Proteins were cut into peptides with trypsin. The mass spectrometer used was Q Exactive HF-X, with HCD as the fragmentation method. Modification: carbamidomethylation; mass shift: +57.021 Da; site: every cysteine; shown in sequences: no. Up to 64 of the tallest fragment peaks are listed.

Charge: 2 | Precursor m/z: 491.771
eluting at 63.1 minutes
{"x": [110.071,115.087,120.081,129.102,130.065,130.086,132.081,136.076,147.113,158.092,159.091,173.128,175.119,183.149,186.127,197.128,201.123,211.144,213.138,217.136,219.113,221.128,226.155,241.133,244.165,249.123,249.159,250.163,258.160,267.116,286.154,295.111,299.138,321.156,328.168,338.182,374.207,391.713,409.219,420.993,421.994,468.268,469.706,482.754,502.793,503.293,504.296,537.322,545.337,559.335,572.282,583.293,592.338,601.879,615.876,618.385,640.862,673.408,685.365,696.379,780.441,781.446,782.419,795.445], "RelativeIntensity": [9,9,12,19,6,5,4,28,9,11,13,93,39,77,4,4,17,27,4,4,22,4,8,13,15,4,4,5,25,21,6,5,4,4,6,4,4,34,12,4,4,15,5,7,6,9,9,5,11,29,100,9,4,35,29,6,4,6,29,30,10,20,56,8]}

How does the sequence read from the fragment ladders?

With m/z 491.771 and charge 2+, the precursor has a neutral mass of 981.527 Da.

The y series is read from the C-terminus and starts from water plus a proton (19.018):
y1 175.119: +156.101 = R
y2 338.182: +163.063 = Y
y3 409.219: +71.037 = A
y4 572.282: +163.063 = Y
y5 685.365: +113.083 = L/I
y6 782.419: +97.054 = P
Remainder from the last y ion to MH+: 200.12 = possibly L/I + S, or T + V

These singly charged ions give only part of the sequence: (200.12 Da)PLYAYR. Leu and Ile weigh the same, so both are written L.

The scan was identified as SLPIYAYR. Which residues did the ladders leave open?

- SL: calculated 200.116, observed 200.12
Its calculated mass is 981.528 Da, and the precursor gives 981.527.

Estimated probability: 99%
Peak labels: 136.08 is imm Y, 158.09 is y_1-NH3, 173.13 is a_2, 175.12 is y_1, 183.15 is LP-CO internal, 201.12 is b_2, 211.14 is LP internal, 321.16 is y_2-NH3, 338.18 is y_2, 374.21 is PIY internal, 391.71 is y_6++, 409.22 is y_3, 572.28 is y_4, 685.37 is y_5, 782.42 is y_6